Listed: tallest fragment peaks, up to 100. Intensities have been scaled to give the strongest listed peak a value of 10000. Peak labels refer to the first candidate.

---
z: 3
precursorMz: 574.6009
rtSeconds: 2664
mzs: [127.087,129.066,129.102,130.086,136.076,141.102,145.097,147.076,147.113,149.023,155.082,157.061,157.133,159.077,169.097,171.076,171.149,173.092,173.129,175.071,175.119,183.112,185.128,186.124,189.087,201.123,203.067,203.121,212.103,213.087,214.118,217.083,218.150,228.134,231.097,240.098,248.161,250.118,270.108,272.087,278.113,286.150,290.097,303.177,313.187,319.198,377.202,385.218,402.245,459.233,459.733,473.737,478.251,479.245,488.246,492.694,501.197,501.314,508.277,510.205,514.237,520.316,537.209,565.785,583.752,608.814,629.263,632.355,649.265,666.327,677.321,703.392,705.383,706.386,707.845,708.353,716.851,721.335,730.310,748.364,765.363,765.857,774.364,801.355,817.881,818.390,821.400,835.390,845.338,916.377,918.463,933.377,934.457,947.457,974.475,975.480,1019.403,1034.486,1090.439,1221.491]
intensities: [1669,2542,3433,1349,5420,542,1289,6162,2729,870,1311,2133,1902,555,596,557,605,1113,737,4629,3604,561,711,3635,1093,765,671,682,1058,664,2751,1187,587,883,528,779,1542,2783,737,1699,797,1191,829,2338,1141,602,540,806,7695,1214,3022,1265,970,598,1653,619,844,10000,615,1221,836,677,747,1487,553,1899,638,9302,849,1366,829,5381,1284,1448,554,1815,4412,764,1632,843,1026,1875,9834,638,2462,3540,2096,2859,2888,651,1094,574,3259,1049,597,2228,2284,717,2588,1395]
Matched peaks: y1 at 175.119, y2 at 303.177, y3 at 402.245, y4 at 501.314, y5 at 632.355, y6 at 703.392, y10(2+) at 608.814, y11(2+) at 666.327, y12(2+) at 716.851, y13(2+) at 774.364, y14(2+) at 817.881, b2 at 175.071, b3 at 290.097, b9 at 1019.403, b9(2+) at 510.205, b10 at 1090.439, y2-NH3 at 286.150, y3-NH3 at 385.218, y12-H2O(2+) at 707.845, y13-H2O(2+) at 765.363, y13-NH3(2+) at 765.857, b2-H2O at 157.061, b3-H2O at 272.087, b9-H2O(2+) at 501.197, b10-NH3(2+) at 537.209, a2 at 147.076, internal DT-CO at 189.087, internal SD at 203.067, internal DT at 217.083, internal VQ at 228.134, internal DRQN at 514.237, y14(2+) isotope at 818.390
Peptide call: SSDTDRQNDAMVVQR (99%)
Calculated mass: 1720.7799 Da
Bonds covered: 11 of 14
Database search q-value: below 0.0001
Measured neutral mass: 1720.781 Da
Stretches of unproven order: R6-D9

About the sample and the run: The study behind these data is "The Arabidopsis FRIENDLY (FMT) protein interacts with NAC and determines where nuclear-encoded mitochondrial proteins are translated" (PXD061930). Derived from Arabidopsis thaliana. Experimental condition: material: seedlings; time: 8 days growth, 6 h biotin labelling; medium: liquid medium; extract: streptavidin-purified biotinylated proteins, on-bead trypsin digest. Protease used: trypsin. Recorded on Q Exactive Plus.